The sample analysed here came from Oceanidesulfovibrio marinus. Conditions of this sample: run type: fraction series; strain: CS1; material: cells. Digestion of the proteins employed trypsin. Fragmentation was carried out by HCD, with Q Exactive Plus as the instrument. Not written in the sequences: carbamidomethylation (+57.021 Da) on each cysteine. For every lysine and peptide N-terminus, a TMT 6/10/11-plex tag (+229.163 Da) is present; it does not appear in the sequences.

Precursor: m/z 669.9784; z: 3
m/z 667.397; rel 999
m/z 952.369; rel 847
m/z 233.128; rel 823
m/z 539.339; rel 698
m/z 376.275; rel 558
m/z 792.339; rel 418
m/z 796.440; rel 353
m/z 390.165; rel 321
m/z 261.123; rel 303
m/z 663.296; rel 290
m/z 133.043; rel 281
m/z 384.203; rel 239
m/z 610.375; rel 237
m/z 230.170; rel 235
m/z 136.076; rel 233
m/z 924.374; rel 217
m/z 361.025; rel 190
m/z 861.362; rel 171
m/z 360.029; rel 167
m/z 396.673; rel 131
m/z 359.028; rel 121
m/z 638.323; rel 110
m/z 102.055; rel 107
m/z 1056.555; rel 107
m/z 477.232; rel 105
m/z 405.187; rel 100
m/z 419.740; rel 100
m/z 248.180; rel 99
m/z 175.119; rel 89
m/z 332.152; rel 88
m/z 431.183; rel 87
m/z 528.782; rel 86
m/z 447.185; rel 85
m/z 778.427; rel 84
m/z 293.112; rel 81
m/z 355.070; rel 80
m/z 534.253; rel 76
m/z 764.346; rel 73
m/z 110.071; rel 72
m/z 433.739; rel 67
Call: SCGEECPYEGAYK, probability 99%
Formula: C80[13C]8H132N18[15N]2O29S2 | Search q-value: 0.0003 | Source protein: Hydrogenase iron-sulfur subunit (DQK91_16365, A0A6P1ZGL7) | Location: 70-82 | Organism: Oceanidesulfovibrio marinus | Neutral mass: 2006.913 Da
Interpreted peaks: 102.055 = imm(E), 133.043 = imm(C(cam)), 136.076 = imm(Y), 230.170 = whole tag, 233.128 = int PY-CO, 261.123 = int PY, 293.112 = int YE, 376.275 = y(1), 390.165 = int PYE, 447.185 = int PYEG, 477.232 = b(2), 528.782 = y(7)++, 534.253 = b(3), 539.339 = y(2), 610.375 = y(3), 663.296 = b(4), 667.397 = y(4), 764.346 = a(5), 778.427 = y(5)-H2O, 792.339 = b(5), 796.440 = y(5), 924.374 = a(6), 952.369 = b(6), 1056.555 = y(7)